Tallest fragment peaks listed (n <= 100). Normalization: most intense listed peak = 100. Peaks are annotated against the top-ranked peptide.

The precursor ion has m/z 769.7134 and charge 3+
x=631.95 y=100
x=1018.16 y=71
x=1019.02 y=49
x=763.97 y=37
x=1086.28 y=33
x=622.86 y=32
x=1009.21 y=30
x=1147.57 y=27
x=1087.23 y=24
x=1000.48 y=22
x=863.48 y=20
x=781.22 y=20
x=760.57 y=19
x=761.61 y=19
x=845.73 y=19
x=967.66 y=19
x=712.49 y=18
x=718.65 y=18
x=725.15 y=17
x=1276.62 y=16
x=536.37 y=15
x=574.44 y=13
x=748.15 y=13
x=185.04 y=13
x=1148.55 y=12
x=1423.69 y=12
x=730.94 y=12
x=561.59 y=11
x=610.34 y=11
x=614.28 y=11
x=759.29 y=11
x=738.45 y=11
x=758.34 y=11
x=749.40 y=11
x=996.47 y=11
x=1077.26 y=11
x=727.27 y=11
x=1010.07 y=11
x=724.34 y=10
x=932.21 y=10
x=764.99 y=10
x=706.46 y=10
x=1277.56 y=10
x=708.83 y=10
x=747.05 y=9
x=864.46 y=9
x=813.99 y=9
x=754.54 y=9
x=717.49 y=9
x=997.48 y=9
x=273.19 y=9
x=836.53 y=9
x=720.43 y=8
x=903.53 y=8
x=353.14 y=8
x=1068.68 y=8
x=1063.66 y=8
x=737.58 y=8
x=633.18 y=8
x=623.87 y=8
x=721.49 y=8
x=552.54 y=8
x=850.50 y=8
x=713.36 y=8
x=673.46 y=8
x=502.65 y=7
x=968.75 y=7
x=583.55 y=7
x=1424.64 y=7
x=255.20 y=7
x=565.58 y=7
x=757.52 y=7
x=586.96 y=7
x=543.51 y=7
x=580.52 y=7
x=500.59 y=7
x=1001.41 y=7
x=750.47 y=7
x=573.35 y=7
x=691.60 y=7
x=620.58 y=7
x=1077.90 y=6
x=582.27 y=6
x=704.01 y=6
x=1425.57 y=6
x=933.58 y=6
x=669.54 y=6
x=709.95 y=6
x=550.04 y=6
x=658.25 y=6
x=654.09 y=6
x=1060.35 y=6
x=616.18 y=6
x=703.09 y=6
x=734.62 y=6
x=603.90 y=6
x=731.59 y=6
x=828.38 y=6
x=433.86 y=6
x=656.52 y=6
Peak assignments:
- 255.20: b2-H2O+
- 273.19: b2+
- 353.14: y3+
- 574.44: y9++
- 610.34: y5+
- 712.49: y11++
- 759.29: y6-NH3+
- 763.97: p-H2O+++
- 781.22: y12++
- 845.73: y13++
- 863.48: y7+
- 864.46: y7+ 13C
- 967.66: y15++
- 1000.48: y8+
- 1001.41: y8+ 13C
- 1009.21: y16-H2O++
- 1018.16: y16++
- 1077.26: b17++ or y17-H2O++
- 1086.28: y17++
- 1147.57: y9+
- 1148.55: y9+ 13C
- 1276.62: y10+
- 1277.56: y10+ 13C
- 1423.69: y11+
- 1424.64: y11+ 13C
Proposed peptides:
1. K[Label:13C(6)15N(2)]K[Label:13C(6)15N(2)]TEDEHFEFHSR[Label:13C(6)15N(4)]PC[Carbamidomethyl]PTK[Label:13C(6)15N(2)] - 99%
Elemental formula: C75[13C]24H149N19[15N]10O31S | Bond coverage: 12 of 17 | From protein: Targeting protein for Xklp2 (TPX2, Q9ULW0) | Taxon: Homo sapiens | Measured neutral mass: 2306.118 Da

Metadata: The sample originates from Homo sapiens. Note that the instrument was Orbitrap Fusion. Fragment m/z values are accurate only to about 0.5.